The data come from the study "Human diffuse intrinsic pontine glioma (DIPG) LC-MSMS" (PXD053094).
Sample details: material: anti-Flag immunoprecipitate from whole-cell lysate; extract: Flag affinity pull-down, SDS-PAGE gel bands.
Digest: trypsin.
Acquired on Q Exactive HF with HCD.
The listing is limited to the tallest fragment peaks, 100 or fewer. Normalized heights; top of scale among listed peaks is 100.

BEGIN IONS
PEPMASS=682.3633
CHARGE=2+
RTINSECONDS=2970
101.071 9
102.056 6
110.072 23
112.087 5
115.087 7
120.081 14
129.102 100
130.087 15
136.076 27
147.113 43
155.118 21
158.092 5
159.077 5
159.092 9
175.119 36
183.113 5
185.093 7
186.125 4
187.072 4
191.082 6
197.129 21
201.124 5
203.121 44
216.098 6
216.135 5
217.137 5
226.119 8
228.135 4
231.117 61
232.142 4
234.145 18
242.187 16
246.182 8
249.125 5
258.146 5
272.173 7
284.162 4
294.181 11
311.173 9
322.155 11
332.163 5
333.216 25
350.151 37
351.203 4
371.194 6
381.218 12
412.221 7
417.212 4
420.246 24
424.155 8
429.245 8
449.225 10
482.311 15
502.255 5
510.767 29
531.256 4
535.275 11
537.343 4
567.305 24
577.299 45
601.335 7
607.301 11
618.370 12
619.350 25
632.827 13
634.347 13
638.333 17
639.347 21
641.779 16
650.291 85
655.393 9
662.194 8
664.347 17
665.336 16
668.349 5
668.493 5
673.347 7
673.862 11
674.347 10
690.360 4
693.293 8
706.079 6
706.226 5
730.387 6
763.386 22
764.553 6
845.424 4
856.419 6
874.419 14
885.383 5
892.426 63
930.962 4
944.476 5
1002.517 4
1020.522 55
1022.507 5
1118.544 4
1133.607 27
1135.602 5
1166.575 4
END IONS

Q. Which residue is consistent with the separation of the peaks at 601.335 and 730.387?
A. Gap: 129.052 | Match: glutamate (E) | Residue mass: 129.043

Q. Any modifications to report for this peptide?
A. None to report.

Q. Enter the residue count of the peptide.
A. Number of residues: 12.

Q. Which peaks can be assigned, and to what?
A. 129.102 y1-H2O, 892.426 y8, 231.117 b2, 1020.522 y9, 203.121 a2, 147.113 y1, 510.767 y9++, 1133.607 y10, 333.216 y3, 567.305 y10++, 420.246 y4, 763.386 y7, 130.087 y1-NH3, 874.419 y8-H2O, 634.347 y6, 632.827 y11++, 535.275 y5, 246.182 y2, 601.335 b5, 102.056 E immonium, 730.387 b6, 944.476 b8, 502.255 y9-NH3++, 1118.544 b10, 1002.517 y9-H2O

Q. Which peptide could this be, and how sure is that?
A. VMIKEEVDSSVK, very strong

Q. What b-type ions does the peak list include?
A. b2, b5, b6, b8 and b10.